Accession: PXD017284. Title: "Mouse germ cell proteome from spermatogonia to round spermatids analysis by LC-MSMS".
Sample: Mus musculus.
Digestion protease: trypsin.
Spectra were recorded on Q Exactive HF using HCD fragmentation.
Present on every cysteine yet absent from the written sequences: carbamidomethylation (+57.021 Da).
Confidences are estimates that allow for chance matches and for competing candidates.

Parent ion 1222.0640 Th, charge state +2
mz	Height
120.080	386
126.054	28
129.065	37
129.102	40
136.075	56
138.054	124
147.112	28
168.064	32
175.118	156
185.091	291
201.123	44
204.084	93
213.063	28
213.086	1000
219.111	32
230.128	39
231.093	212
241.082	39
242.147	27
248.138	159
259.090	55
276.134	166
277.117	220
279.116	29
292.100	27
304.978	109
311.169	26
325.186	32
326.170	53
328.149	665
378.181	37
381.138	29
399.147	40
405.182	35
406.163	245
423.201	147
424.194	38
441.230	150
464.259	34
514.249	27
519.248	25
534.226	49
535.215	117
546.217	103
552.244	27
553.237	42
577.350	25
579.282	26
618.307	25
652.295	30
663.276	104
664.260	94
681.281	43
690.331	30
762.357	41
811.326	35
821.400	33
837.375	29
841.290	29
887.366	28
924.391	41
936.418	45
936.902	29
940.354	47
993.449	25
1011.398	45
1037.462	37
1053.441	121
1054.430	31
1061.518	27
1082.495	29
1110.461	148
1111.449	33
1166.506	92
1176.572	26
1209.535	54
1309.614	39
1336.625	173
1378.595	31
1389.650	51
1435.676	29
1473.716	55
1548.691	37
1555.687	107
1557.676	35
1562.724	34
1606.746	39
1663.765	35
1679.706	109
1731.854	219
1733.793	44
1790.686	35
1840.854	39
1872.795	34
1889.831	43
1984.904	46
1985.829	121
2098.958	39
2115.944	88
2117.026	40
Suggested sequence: QFFEEVGIETDEDHNVLLPDP (highly likely, 90%)
Mods: none
Formula: C109H159N25O39
Monoisotopic mass: 2442.1227 Da
Mass error: -3.8 ppm
Bonds covered: 9 of 20
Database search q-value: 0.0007
Source protein: Homologous-pairing protein 2 homolog (Psmc3ip, O35047)
Precursor neutral mass: 2442.113 Da
Order taken from the database: Q1-F2, I8-V16, P19-P21
Annotated peaks:
y3	328.149
y4	441.230
y14	1606.746
y15	1663.765
b2	276.134
b3	423.201
b4	552.244
b5	681.281
b7	837.375
b16	1889.831
y2-18	213.086
b4-18	534.226
b4-17	535.215
b5-18	663.276
b5-17	664.260
b6-18	762.357
b15-17^2	887.366
b16-17	1872.795
b16-18^2	936.418
b16-17^2	936.902
b17-18	1984.904
b17-17^2	993.449
b18-17	2098.958
a2	248.138
int. EE-18	241.082
int. EE	259.090
int. FE	277.117
int. LPD	326.170
int. HNVL	464.259
imm F	120.080